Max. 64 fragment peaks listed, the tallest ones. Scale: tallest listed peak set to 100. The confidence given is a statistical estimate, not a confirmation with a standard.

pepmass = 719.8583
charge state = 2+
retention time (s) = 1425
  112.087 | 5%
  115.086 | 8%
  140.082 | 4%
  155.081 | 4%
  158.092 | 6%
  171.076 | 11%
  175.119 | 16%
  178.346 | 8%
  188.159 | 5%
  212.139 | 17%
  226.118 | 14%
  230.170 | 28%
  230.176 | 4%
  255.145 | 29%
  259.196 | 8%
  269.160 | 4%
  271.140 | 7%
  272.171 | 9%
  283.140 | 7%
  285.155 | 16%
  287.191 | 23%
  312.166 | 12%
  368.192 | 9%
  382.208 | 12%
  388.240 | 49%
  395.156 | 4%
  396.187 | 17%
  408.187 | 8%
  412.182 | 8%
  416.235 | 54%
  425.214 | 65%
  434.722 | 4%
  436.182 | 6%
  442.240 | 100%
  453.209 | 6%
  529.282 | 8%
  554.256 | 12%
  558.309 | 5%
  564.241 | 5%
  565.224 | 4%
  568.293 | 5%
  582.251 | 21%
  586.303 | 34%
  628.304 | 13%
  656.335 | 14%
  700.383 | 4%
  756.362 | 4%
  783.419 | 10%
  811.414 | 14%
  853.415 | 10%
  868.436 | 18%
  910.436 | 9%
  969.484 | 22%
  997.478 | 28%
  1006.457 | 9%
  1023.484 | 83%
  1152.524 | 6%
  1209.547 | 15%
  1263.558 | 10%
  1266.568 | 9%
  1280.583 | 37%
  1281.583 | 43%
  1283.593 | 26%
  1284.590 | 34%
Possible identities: {"(tmt)-GEP(ox)GPQGEP(ox)GPR": "favoured, 75%", "other": "outside chance, 25%"}
Measured neutral mass: 1437.702 Da
Assignments: 112.087: imm R-17, 155.081: internal GP, 158.092: y1-17, 171.076: internal P(ox)G, 175.119: y1, 226.118: internal PQ, 230.170: intact tag, 255.145: y2-17, 259.196: a1, 272.171: y2, 283.140: internal GPQ, 287.191: b1, 312.166: y3-17, 388.240: a2, 396.187: internal P(ox)GPQ, 412.182: internal PQGE, 416.235: b2, 425.214: y4-17, 442.240: y4, 453.209: internal P(ox)GPQG, 529.282: b3, 554.256: y5-17, 558.309: a4, 568.293: b4-18, 582.251: internal P(ox)GPQGE, 586.303: b4, 628.304: y6, 756.362: y7, 783.419: a6, 811.414: b6, 853.415: y8, 868.436: b7, 910.436: y9, 969.484: a8, 997.478: b8, 1006.457: y10-17, 1023.484: y10, 1152.524: y11

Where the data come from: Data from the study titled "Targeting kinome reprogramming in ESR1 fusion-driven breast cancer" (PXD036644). Organisms in this study: Homo sapiens and Mus musculus. Recorded for this sample: material: patient-derived xenograft tumor; clinical group: ER-positive breast cancer; fraction: 04. Proteins were cut into peptides with trypsin. Data were collected with HCD fragmentation on LTQ Orbitrap.